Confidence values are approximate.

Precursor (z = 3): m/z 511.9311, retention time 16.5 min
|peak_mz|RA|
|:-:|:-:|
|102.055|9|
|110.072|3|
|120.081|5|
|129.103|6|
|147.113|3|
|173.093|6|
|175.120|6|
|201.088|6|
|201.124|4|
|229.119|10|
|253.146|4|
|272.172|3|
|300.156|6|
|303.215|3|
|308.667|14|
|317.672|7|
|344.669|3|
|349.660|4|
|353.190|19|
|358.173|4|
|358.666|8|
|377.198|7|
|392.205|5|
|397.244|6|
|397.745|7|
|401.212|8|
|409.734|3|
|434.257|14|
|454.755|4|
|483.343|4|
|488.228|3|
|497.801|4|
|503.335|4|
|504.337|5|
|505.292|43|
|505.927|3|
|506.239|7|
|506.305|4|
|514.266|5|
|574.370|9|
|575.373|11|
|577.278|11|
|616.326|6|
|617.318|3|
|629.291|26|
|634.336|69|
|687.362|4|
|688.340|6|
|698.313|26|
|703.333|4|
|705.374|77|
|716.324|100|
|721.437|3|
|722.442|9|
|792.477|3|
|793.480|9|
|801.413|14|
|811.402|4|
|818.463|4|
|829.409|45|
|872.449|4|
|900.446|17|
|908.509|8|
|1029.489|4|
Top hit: LREDDSLAEAMRK
Posterior probability: 0.99
Modifications: none; Formula: C62H108N20O23S; Calculated monoisotopic mass: 1532.7617 Da; Precursor error: +6.4 ppm; Bond coverage: 9 of 12; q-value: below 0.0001; Protein match: CBS domain protein (DVU_2516, Q728T6); Residues: 18-30; Taxon: Nitratidesulfovibrio vulgaris; Order not shown by the fragments: L1-D4
Assignments:
- b_6, 716.324
- y_6, 705.374
- y_5, 634.336
- b_7, 829.409
- y_4, 505.292
- b_6-H2O, 698.313
- b_5, 629.291
- y_6++, 353.190
- b_8, 900.446
- y_5-H2O++, 308.667
- y_3, 434.257
- a_7, 801.413
- Imm-E, 102.055
- b_6++, 358.666
- b_9-H2O++, 506.239
- y_5++, 317.672
- y_5-H2O, 616.326
- AE internal, 201.088
- y_1-H2O, 129.103
- AE-CO internal, 173.093
- b_4, 514.266
- SL internal, 201.124
- b_6-H2O++, 349.660
- y_7, 818.463
- b_9, 1029.489
- y_6-H2O, 687.362
- a_8, 872.449
- b_7-H2O, 811.402
- EAMR internal, 488.228
- y_7++, 409.734
- y_1, 147.113
- y_2, 303.215
- prec-H2O+++, 505.927
Another precursor seems to contribute: LDAFATVKR/2 at m/z 510.80, with y_1 175.120, b_2 229.119, b_3 300.156, y_4 503.335, y_5 574.370, y_6 721.437, y_7 792.477

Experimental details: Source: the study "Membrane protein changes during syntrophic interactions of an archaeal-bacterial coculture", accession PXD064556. The study's record names Nitratidesulfovibrio vulgaris str. Hildenborough and Methanococcus maripaludis S2. Sample conditions: material: whole cells; medium: CCMA medium, anaerobic, 37 °C; time: stationary phase. Protein cleavage by trypsin. Acquisition: HCD on Orbitrap Exploris 480.